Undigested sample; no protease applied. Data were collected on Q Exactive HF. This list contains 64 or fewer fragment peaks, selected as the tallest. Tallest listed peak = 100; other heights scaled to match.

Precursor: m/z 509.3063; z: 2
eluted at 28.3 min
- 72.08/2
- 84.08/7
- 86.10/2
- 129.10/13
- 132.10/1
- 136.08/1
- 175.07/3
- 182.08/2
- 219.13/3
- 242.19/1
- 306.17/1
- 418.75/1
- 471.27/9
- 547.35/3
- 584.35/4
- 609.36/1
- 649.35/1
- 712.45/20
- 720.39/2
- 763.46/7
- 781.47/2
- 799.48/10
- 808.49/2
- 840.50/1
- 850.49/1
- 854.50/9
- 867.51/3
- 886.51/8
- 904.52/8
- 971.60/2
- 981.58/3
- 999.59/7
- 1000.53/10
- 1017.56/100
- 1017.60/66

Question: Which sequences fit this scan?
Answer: RAKDIKSSL
Confidence: 90%
Not ruled out: RNSLLKSSI, probability 5%

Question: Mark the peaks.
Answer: 132.10 -> y(1), 219.13 -> y(2), 306.17 -> y(3), 547.35 -> y(5), 471.27 -> b(4), 584.35 -> b(5), 712.45 -> b(6), 799.48 -> b(7), 886.51 -> b(8), 781.47 -> b(7)-18, 1017.60 -> prec, 84.08 -> immonium K-17, 86.10 -> immonium L/I

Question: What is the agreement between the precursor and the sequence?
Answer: Theoretical m/z = 509.3062, thus error = +0.2 ppm.

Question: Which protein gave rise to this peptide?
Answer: Kinesin-like protein KIF18A (KIF18A, Q8NI77, Homo sapiens), residues 351 to 359.

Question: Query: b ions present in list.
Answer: b4, b5, b6, b7 and b8.

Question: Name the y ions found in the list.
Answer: y1, y2, y3 and y5.